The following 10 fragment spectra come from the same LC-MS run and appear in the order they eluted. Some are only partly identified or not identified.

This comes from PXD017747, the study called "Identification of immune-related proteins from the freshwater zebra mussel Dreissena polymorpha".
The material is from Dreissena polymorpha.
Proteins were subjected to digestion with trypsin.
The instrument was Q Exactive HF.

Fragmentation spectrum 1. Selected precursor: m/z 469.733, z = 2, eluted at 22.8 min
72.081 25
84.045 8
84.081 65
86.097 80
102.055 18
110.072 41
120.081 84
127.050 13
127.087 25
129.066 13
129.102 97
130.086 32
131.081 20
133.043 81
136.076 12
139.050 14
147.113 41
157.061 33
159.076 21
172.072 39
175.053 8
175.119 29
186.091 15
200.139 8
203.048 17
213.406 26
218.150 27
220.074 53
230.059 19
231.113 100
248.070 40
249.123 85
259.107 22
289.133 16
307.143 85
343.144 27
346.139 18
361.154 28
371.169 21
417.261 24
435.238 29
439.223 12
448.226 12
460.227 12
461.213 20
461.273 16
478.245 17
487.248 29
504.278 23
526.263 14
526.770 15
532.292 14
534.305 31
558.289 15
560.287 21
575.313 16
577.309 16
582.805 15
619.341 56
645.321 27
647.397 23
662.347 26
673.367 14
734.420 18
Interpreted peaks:
  147.113 y1 +K
  218.150 y2 +A
  504.278 y4 +DK[+43.0058]
  575.313 y5 +A
  662.347 y6 +S
  129.102 y1-H2O
  130.086 y1-NH3
  200.139 y2-H2O
  487.248 y4-NH3
  558.289 y5-NH3
  645.321 y6-NH3
  259.107 b2-H2O
  346.139 b3-H2O
  102.055 a1
  249.123 a2
  84.045 immonium E-H2O
  84.081 immonium K-NH3
  120.081 immonium F
Likeliest peptide: EFSADK[+43.0058]AK - 0.90

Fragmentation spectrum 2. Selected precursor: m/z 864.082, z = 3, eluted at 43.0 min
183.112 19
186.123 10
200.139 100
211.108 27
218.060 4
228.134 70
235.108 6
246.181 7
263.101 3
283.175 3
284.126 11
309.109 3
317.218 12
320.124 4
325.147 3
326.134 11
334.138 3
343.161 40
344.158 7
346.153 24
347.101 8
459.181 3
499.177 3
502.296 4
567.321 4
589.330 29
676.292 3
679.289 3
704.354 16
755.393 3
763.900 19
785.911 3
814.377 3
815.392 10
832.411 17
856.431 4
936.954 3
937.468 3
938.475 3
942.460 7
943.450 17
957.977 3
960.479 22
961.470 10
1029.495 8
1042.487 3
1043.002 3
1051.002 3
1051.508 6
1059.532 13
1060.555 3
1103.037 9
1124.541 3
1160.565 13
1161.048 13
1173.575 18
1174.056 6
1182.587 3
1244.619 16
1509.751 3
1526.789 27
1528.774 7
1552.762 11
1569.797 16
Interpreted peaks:
  246.181 y2 +VK
  317.218 y3 +A
  1569.797 y15
  957.977 y18²⁺ +C[+57.0215]GK
  1051.002 y20²⁺ +GE
  1124.541 y21²⁺ +F
  228.134 b2 +NL
  343.161 b3 +D
  676.292 b6 +FGE
  1552.762 y15-NH3
  1042.487 y20-NH3²⁺
  211.108 b2-NH3
  325.147 b3-H2O
  326.134 b3-NH3
  200.139 a2
  186.123 GK internal
  218.060 C[+57.0215]G internal
  235.108 DF-CO internal
  263.101 DF internal
  283.175 GKP internal
  320.124 DFG internal
  334.138 FGE internal
  346.153 C[+57.0215]GK internal
  347.101 GEC[+57.0215] internal
  1051.508 y20²⁺ 13C
Likeliest peptide: NLDFGEC[+57.0215]GKPGK[+27.9949]ANVQQDTGEAVK - 0.25; alternatively NIDFGEC[+57.0215]GKPGK[+27.9949]ANVQQDTGEAVK - 0.05; alternatively NIDFGEC[+57.0215]GKPGKANVQQDT[+27.9949]GEAVK - 0.05

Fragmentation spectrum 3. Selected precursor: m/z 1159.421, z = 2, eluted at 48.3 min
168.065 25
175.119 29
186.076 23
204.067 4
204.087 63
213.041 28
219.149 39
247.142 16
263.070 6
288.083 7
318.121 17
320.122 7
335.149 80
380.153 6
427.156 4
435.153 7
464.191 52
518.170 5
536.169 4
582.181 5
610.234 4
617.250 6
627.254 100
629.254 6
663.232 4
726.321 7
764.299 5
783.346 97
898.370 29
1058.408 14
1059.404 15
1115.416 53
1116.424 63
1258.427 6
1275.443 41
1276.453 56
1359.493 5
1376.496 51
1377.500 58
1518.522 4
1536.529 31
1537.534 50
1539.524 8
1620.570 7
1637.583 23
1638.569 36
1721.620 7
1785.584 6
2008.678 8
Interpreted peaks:
  175.119 y1 +R
  335.149 y2 +C[+57.0215]
  464.191 y3 +E
  627.254 y4 +Y
  726.321 y5 +V
  783.346 y6 +G
  898.370 y7 +D
  1058.408 y8 +C[+57.0215]
  1115.416 y9 +G
  1275.443 y10 +C[+57.0215]
  1376.496 y11 +T
  1536.529 y12 +C[+57.0215]
  1637.583 y13 +T
  247.142 b2 +VF
  318.121 y2-NH3
  610.234 y4-NH3
  1258.427 y10-NH3
  1518.522 y12-H2O
  617.250 b6-CH4SO
  764.299 b7-H2O
  219.149 a2
  263.070 N[+0.9840]M[+15.9949] internal
  288.083 GDN[+0.9840] internal
  320.122 FGD internal
  435.153 FGDN[+0.9840] internal
  1059.404 y8 13C
  1116.424 y9 13C
  1276.453 y10 13C
  1377.500 y11 13C
  1537.534 y12 13C
Likeliest peptide: VFGDN[+0.9840]M[+15.9949]TC[+57.0215]TC[+57.0215]GC[+57.0215]DGVYEC[+57.0215]R - 0.75; alternatively VFGDNM[+15.9949]TC[+57.0215]TC[+57.0215]GC[+57.0215]DGVYEC[+57.0215]R at M+1 - 0.10

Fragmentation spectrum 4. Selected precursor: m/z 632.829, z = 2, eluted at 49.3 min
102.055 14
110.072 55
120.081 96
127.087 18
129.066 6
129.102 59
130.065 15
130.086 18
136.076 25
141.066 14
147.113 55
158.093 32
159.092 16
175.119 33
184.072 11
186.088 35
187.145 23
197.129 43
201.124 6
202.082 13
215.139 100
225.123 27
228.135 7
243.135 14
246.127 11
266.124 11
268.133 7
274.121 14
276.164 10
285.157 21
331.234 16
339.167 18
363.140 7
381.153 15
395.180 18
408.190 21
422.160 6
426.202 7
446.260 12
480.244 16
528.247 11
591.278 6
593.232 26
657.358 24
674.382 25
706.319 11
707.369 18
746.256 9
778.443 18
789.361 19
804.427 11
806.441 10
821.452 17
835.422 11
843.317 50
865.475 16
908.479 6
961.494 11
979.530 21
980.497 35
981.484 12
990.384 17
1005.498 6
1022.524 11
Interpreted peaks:
  147.113 y1 +K
  331.234 y3 +AI
  446.260 y4 +D
  674.382 y6 +GK[+43.0058]
  821.452 y7 +F
  908.479 y8 +S
  1022.524 y9 +N
  243.135 b2 +EL
  591.278 b5 +NSF
  129.102 y1-H2O
  130.086 y1-NH3
  657.358 y6-NH3
  804.427 y7-NH3
  1005.498 y9-NH3
  225.123 b2-H2O
  339.167 b3-H2O
  426.202 b4-H2O
  102.055 a1
  215.139 a2
  120.081 immonium F
Likeliest peptide: ELNSFGK[+43.0058]DAIK - 0.90

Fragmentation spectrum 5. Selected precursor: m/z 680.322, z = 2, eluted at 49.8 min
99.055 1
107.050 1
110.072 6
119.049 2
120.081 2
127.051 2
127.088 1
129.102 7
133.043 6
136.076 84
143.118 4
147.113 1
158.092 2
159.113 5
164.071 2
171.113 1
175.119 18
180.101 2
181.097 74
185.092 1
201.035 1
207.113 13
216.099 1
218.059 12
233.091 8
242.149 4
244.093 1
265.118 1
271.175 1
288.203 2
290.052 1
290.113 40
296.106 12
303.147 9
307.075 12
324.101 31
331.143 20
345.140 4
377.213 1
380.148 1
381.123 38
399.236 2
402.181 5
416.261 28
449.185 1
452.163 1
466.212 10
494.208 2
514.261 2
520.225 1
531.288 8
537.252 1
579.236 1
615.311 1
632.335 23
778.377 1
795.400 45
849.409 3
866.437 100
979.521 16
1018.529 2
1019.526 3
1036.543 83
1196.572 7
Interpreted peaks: no assignments
Likeliest peptide: not identified

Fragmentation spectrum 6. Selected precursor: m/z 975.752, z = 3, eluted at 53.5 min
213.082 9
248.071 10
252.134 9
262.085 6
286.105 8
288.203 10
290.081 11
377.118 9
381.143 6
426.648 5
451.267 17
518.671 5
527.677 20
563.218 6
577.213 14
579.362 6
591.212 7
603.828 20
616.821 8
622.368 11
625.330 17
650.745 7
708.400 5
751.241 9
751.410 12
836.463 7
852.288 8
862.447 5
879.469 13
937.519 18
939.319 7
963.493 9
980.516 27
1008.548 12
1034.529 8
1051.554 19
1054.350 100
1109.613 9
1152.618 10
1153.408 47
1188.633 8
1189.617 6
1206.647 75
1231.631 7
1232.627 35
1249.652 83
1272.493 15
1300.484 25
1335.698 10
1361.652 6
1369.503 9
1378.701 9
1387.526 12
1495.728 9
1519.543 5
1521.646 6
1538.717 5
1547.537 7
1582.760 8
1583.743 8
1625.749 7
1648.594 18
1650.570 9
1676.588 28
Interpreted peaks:
  288.203 y2 +LR
  451.267 y3 +Y
  622.368 y4 +K[+43.0058]
  751.410 y5 +E
  879.469 y6 +Q
  980.516 y7 +T
  1051.554 y8 +A
  1249.652 y10 +PT
  625.330 y10²⁺
  1378.701 y11 +E
  1538.717 y12 +C[+57.0215]
  1625.749 y13 +S
  591.212 b5
  751.241 b6 +C[+57.0215]
  852.288 b7 +T
  426.648 b7²⁺
  939.319 b8 +S
  1054.350 b9 +D
  527.677 b9²⁺
  1153.408 b10 +V
  577.213 b10²⁺
  1300.484 b11 +F
  650.745 b11²⁺
  1387.526 b12 +S
  1547.537 b13 +C[+57.0215]
  1676.588 b14 +E
  862.447 y6-NH3
  963.493 y7-NH3
  1034.529 y8-NH3
  1231.631 y10-H2O
  1232.627 y10-NH3
  616.821 y10-NH3²⁺
  1361.652 y11-NH3
  518.671 b9-H2O²⁺
  1369.503 b12-H2O
  563.218 a5
  1272.493 a11
  1648.594 a14
  248.071 SC[+57.0215] internal
  262.085 C[+57.0215]T internal
  290.081 C[+57.0215]E internal
Likeliest peptide: RC[+57.0215]GGC[+57.0215]C[+57.0215]TSDVFSC[+57.0215]EPTATQEK[+43.0058]YLR - 0.90

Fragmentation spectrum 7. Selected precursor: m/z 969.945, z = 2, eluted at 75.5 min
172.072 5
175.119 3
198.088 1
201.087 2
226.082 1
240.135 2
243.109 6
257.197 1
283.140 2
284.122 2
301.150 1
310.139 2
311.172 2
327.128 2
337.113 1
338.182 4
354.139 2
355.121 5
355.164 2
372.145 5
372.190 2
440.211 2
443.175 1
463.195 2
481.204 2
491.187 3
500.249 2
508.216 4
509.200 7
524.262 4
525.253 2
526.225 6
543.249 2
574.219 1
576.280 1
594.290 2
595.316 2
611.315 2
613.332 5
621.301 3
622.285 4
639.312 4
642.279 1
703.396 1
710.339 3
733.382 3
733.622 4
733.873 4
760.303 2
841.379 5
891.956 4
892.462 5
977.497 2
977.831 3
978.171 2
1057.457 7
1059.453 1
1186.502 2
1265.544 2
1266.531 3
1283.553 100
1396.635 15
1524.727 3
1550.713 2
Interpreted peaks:
  175.119 y1 +R
  338.182 y2 +Y
  524.262 y3 +W
  710.339 y4 +W
  841.379 y5 +M
  1057.457 y7 +SE
  1186.502 y8 +E
  1283.553 y9 +P
  642.279 y9²⁺
  1396.635 y10 +I
  172.072 b2 +GN
  243.109 b3 +A
  543.249 b5 +EK[+43.0058]
  1265.544 y9-H2O
  1266.531 y9-NH3
  1550.713 y11-NH3
  226.082 b3-NH3
  354.139 b4-H2O
  355.121 b4-NH3
  526.225 b5-NH3
  639.312 b6-NH3
  201.087 AE internal
  283.140 EK[+43.0058]-H2O internal
  301.150 EK[+43.0058] internal
  372.190 AEK[+43.0058] internal
  443.175 PESE internal
  574.219 PESEM internal
Likeliest peptide: GNAEK[+43.0058]IPESEMWWYR - 0.90

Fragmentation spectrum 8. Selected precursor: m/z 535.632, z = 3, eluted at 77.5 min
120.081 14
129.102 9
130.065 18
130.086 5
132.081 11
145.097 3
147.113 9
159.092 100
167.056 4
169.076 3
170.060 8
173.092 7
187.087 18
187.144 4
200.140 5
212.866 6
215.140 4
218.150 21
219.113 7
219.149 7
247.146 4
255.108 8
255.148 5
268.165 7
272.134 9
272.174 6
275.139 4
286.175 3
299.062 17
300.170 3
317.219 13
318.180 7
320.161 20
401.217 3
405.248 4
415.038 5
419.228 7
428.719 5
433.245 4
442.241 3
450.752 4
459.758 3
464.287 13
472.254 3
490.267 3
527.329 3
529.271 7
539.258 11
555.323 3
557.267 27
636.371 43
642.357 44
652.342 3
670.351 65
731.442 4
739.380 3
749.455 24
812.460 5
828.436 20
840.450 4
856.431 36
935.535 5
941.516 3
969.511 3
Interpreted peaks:
  147.113 y1 +K
  218.150 y2 +A
  317.219 y3 +V
  464.287 y4 +F
  268.165 y5²⁺ +A
  636.371 y6 +T
  749.455 y7 +L
  935.535 y8 +W
  272.134 b2 +DR
  557.267 b5 +PTS
  670.351 b6 +L
  856.431 b7 +W
  428.719 b7²⁺
  969.511 b8 +L
  129.102 y1-H2O
  130.086 y1-NH3
  200.140 y2-H2O
  731.442 y7-H2O
  459.758 y8-NH3²⁺
  255.108 b2-NH3
  539.258 b5-H2O
  652.342 b6-H2O
  529.271 a5
  642.357 a6
  828.436 a7
  941.516 a8
  145.097 TA-CO internal
  173.092 TA internal
  187.144 LT-CO internal
  215.140 LT internal
  219.113 AF internal
  219.149 FV-CO internal
  247.146 FV internal
  272.174 LW-CO internal
  286.175 LTA internal
  300.170 LW internal
  318.180 AFV internal
  320.161 TAF internal
  401.217 WLT internal
  419.228 TAFV internal
  433.245 LTAF internal
  442.241 RPTS internal
  472.254 WLTA internal
  120.081 immonium F
  159.092 immonium W
Likeliest peptide: DRPTSLWLTAFVAK - 0.90

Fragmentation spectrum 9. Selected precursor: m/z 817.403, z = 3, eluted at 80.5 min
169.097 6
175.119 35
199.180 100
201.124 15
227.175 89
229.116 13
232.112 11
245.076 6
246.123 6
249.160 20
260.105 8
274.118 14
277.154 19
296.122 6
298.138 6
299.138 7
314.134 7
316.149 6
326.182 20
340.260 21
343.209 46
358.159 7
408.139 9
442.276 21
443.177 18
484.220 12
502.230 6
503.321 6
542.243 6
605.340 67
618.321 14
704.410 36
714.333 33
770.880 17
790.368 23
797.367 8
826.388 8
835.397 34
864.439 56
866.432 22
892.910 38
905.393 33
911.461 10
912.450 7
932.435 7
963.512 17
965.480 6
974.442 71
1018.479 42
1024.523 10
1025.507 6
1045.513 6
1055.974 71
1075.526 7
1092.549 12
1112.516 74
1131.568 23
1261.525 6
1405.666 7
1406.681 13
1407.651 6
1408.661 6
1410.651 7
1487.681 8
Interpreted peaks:
  175.119 y1 +R
  343.209 y3 +PA
  442.276 y4 +V
  605.340 y5 +Y
  704.410 y6 +V
  864.439 y7 +C[+57.0215]
  963.512 y8 +V
  1092.549 y9 +E
  1405.666 y12 +PSE
  835.397 y14²⁺ +E[+21.9819]I
  892.910 y15²⁺ +D
  974.442 y16²⁺ +Y
  1055.974 y17²⁺ +Y
  1112.516 y18²⁺ +L
  227.175 b2 +LI
  340.260 b3 +L
  503.321 b4 +Y
  932.435 b7 +YDE[+21.9819]
  1045.513 b8 +I
  1487.681 b12
  326.182 y3-NH3
  1075.526 y9-NH3
  826.388 y14-H2O²⁺
  199.180 a2
  169.097 PA internal
  201.124 EV-CO internal
  229.116 EV internal
  232.112 VC[+57.0215]-CO internal
  249.160 LY-CO internal
  260.105 VC[+57.0215] internal
  277.154 LY internal
  296.122 PSE-H2O internal
  314.134 PSE internal
  358.159 EEV internal
  443.177 PSEE internal
  542.243 PSEEV internal
Likeliest peptide: LILYYDEIPSEEVC[+57.0215]VYVPAR with a sodium ion in place of a proton (+21.982 Da); the site is not settled - 0.90

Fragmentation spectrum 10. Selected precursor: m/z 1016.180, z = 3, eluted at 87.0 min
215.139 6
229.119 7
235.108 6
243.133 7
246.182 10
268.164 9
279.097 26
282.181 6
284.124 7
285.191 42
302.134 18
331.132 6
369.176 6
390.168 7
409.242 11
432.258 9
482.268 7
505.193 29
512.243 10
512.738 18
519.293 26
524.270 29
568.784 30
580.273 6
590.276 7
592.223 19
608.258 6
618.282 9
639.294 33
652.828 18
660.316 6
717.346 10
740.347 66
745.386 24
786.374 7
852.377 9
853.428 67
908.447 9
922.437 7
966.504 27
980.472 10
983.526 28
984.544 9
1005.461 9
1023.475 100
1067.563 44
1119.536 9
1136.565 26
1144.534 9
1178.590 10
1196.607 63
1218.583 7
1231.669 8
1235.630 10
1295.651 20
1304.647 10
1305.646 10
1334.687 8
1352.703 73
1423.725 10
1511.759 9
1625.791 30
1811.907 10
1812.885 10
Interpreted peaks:
  246.182 y2 +VK
  409.242 y3 +Y
  524.270 y4 +D
  639.294 y5 +D
  740.347 y6 +T
  853.428 y7 +I
  966.504 y8 +I
  1067.563 y9 +T
  1196.607 y10 +E
  1295.651 y11 +V
  1352.703 y12 +G
  1423.725 y13 +A
  1625.791 y15 +DS
  1811.907 y17 +SV
  285.191 b2 +LK[+43.0058]
  432.258 b3 +F
  519.293 b4 +S
  745.386 b6 +PE
  908.447 b7 +Y
  1023.475 b8 +D
  512.243 b8²⁺
  1136.565 b9 +I
  568.784 b9²⁺
  1235.630 b10 +V
  1178.590 y10-H2O
  1334.687 y12-H2O
  268.164 b2-NH3
  1005.461 b8-H2O
  1119.536 b9-NH3
  1218.583 b10-NH3
  1304.647 b11-H2O
  1305.646 b11-NH3
  652.828 b11-H2O²⁺
  215.139 TI internal
  229.119 DI internal
  235.108 FS internal
  279.097 YD internal
  284.124 SVD-H2O internal
  302.134 SVD internal
  390.168 PEY internal
  505.193 PEYD internal
  717.346 PEYDIV internal
Likeliest peptide: LK[+43.0058]FSPEYDIVSVDSAGVETIITDDYVK - 0.70; alternatively [+43.0058]-LKFSPEYDIVSVDSAGVETIITDDYVK - 0.20